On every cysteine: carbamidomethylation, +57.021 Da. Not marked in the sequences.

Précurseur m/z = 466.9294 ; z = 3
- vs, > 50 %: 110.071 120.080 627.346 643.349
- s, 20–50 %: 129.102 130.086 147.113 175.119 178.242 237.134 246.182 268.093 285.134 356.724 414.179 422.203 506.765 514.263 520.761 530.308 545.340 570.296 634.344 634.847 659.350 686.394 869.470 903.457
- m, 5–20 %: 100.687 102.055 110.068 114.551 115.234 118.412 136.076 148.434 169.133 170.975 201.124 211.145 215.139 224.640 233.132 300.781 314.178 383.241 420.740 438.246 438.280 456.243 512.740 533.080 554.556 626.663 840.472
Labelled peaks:
m/z 147.113: y1
m/z 246.182: y2
m/z 383.241: y3
m/z 530.308: y4
m/z 659.350: y5
m/z 643.349: y10++
m/z 627.346: b5
m/z 314.178: b5++
m/z 869.470: b7
m/z 129.102: y1-H2O
m/z 130.086: y1-NH3
m/z 634.344: y10-H2O++
m/z 215.139: a2
m/z 237.134: int. HV
m/z 285.134: int. FH
m/z 414.179: int. EFH
m/z 514.263: int. ERID
m/z 102.055: Imm-E
m/z 110.071: Imm-H
m/z 120.080: Imm-F
m/z 634.847: y10-H2O++ iso1
Best hit: IERIDIEFHVK
Posterior probability: 99%
PTMs: none; Elemental formula: C64H103N17O18; Theoretical neutral mass: 1397.7667 Da; Precursor error: -0.2 ppm; Backbone bonds with an ion: 7 of 10; Neutral mass: 1397.766 Da; Order taken from the database: E2-D5

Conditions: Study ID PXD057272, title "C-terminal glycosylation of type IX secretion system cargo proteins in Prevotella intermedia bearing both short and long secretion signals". Derived from Prevotella intermedia ATCC 25611 = DSM 20706. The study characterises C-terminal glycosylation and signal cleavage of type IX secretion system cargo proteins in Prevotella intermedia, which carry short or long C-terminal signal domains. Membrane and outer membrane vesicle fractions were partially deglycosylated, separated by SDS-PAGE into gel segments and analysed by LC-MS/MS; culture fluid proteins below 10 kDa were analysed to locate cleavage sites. Sample conditions: strain: ATCC 25611; medium: brain-heart infusion and tryptic soy broth with hemin, vitamin K and cysteine; time: 24 h growth. Enzyme used for proteolysis: trypsin. The instrument was Orbitrap Fusion Lumos.